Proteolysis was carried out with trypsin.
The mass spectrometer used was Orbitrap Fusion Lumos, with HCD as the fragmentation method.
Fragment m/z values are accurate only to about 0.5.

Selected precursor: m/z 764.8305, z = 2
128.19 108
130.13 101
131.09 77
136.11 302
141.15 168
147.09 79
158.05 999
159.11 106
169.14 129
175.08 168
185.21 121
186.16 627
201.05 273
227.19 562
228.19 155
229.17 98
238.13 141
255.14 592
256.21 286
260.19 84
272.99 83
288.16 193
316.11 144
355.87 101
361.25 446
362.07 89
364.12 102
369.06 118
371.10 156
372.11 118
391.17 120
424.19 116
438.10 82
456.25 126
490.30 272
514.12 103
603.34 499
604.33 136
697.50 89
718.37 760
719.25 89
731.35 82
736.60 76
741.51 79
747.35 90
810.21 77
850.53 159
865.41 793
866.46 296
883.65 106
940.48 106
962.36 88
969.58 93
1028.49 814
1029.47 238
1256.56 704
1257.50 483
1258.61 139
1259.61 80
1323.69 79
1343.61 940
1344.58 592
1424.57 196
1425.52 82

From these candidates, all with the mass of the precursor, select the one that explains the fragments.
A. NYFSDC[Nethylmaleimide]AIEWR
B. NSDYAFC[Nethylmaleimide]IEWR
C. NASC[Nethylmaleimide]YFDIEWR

(C)

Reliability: 0.99
Peak assignments:
158.05	a2
1343.61	y9
1028.49	y7
865.41	y6
718.37	y5
1256.56	y8
186.16	b2
255.14	b3-H2O
1344.58	y9 iso1
603.34	y4
1257.50	y8 iso1
361.25	y2
136.11	immonium Y
866.46	y6 iso1
490.30	y3
1029.47	y7 iso1
175.08	y1
604.33	y4 iso1
169.14	b2-NH3
159.11	immonium W
719.25	y5 iso1
362.07	y2 iso1